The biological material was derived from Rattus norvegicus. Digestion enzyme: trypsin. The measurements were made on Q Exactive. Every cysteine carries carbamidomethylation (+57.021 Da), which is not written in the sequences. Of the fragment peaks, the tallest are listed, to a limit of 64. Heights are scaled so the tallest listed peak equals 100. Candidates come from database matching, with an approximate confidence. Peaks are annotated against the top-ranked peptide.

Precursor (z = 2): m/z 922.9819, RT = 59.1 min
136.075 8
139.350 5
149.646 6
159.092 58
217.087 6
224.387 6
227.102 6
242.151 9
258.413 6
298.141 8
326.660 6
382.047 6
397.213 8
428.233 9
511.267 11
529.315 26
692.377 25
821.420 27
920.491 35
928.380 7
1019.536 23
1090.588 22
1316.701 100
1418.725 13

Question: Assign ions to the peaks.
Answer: [(136.075, "immonium Y"), (159.092, "immonium W"), (242.151, "b3+"), (298.141, "int(PEA)"), (397.213, "int(PEAV)"), (428.233, "b4+"), (511.267, "b5-H2O+"), (529.315, "y5+"), (692.377, "y6+"), (821.420, "y7+"), (920.491, "y8+"), (1090.588, "y10+"), (1316.701, "y12+")]

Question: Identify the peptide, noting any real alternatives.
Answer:
1. AGLWTPEAVVEYPSAVR (near certain, 99%)

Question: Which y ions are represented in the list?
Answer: y5, y6, y7, y8, y10 and y12.

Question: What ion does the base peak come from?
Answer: The peak at m/z 1316.701 is y12+: the last 12 residues (PEAVVEYPSAVR), charge 1+.